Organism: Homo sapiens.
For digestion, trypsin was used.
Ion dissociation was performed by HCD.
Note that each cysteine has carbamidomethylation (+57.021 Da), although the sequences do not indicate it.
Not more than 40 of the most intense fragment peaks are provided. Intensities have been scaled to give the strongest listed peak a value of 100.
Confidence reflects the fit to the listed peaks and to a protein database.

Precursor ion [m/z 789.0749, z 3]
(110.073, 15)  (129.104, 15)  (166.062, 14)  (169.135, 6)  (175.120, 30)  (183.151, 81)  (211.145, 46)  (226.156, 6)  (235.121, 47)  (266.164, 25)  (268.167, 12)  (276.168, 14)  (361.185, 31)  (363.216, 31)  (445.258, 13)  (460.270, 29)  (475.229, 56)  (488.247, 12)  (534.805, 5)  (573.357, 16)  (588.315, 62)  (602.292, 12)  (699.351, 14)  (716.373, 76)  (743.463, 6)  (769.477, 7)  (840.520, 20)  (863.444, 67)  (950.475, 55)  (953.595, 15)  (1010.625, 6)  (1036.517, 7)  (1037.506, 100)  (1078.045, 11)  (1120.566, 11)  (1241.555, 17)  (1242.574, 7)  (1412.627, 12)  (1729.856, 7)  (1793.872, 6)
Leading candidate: LPPHKPVALGNGM(ox)SSFQLNGER
Confidence: 99%
Runners-up: none in contention
Modifications: oxidation on M13 | Chemical formula: C103H165N31O31S | Bond coverage: 16 of 21 | From protein: Mitogen-activated protein kinase kinase kinase kinase 3 (MAP4K3, Q8IVH8) | Location: 483-504 | Species: Homo sapiens | Measured neutral mass: 2364.203 Da | Residues whose order the peaks leave open: L1-P2, P3-H4, P6-V7, G12-M13, G20-E21
Peaks accounted for:
immonium H: 110.073
y1: 175.120
a2: 183.151
b2: 211.145
internal-KP: 226.156
internal-PH: 235.121
internal-HK: 266.164
internal-PVA: 268.167
y3: 361.185
internal-PHK: 363.216
b4: 445.258
internal-PPHK: 460.270
y4: 475.229
b5: 573.357
y5: 588.315
y6-NH3: 699.351
y6: 716.373
b7: 769.477
b8: 840.520
y7: 863.444
y8: 950.475
b9: 953.595
b10: 1010.625
y9: 1037.506
y20++: 1078.045
y11: 1241.555
y13: 1412.627